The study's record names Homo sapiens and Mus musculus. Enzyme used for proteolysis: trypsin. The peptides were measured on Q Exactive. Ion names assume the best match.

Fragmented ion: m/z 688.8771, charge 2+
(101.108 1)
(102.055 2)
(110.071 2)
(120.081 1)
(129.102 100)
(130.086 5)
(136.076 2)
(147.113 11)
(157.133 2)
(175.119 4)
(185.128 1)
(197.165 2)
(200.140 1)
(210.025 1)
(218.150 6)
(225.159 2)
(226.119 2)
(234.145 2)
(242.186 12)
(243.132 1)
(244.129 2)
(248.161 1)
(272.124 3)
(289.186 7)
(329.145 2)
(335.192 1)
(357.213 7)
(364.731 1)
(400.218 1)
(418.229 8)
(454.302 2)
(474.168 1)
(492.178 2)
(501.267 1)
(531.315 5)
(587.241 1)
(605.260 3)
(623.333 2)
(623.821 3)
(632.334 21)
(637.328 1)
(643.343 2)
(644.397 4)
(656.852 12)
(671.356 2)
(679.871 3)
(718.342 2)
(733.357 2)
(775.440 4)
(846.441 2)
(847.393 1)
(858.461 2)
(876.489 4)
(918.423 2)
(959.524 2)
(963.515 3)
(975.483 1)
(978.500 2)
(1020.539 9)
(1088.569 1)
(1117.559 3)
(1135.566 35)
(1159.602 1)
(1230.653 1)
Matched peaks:
147.113 y1
218.150 y2
289.186 y3
418.229 y4
531.315 y5
644.397 y6
775.440 y7
876.489 y8
963.515 y9
1020.539 y10
1135.566 y11
632.334 y12++
242.186 b2
357.213 b3
501.267 b5
733.357 b7
846.441 b8
959.524 b9
1088.569 b10
1159.602 b11
129.102 y1-H2O
130.086 y1-NH3
200.140 y2-H2O
400.218 y4-H2O
1117.559 y11-H2O
623.333 y12-H2O++
623.821 y12-NH3++
225.159 b2-NH3
679.871 parent-H2O++
243.132 int(IE)
244.129 int(KD)
272.124 int(EAA)
101.108 Imm-K
102.055 Imm-E
Sequence: LKDGSTMLIEAAK
Confidence in the match: 99%
PTMs: none; Mass error: +1.1 ppm; Bonds covered: 12 of 12; Measured neutral mass: 1375.740 Da; Order not shown by the fragments: none